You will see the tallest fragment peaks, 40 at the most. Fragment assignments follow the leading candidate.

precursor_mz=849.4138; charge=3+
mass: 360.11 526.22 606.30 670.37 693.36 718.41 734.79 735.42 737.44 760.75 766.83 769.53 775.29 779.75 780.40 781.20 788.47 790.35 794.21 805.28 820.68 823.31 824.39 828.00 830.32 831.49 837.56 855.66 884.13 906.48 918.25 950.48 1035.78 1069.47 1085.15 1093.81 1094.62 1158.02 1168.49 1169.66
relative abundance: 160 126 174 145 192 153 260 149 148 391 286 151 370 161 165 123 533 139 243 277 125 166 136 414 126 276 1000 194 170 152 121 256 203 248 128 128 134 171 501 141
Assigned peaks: 360.11 = y3 | 606.30 = y5 | 670.37 = b10^2 | 693.36 = y6 | 734.79 = b11^2 | 780.40 = y7 | 788.47 = b5-17 | 805.28 = b5 | 837.56 = y8 | 855.66 = b13^2 | 884.13 = b14^2 | 906.48 = b6 | 950.48 = y9 | 1069.47 = b7 | 1085.15 = b18-18^2 | 1158.02 = b19^2 | 1168.49 = b8 | 1169.66 = b8 M+1
Matches: {"[TMT6plex]-QFGGWTYVGNEQLGSSM[Oxidation]VQGR": "very high"}
Calculated mass: 2545.2223 Da
Share of listed intensity explained: 53%
Bond coverage: 13 of 20
From protein: Serine/threonine-protein kinase YPK1 (YPK1, P12688)
Protein positions: 657-677
Protein's organism: Saccharomyces cerevisiae
Residues whose order the peaks leave open: Q1-W5, G9-N10, M17-V18, G20-R21

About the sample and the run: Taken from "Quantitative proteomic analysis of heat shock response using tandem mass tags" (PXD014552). Sampled organism(s): Saccharomyces cerevisiae. Recorded for this sample: run type: fraction series; method: TMT 2-plex, multinotch SPS-MS3, Orbitrap Fusion; fraction: super-fraction 7. MS2 resolution: low (0.5 m/z tolerance).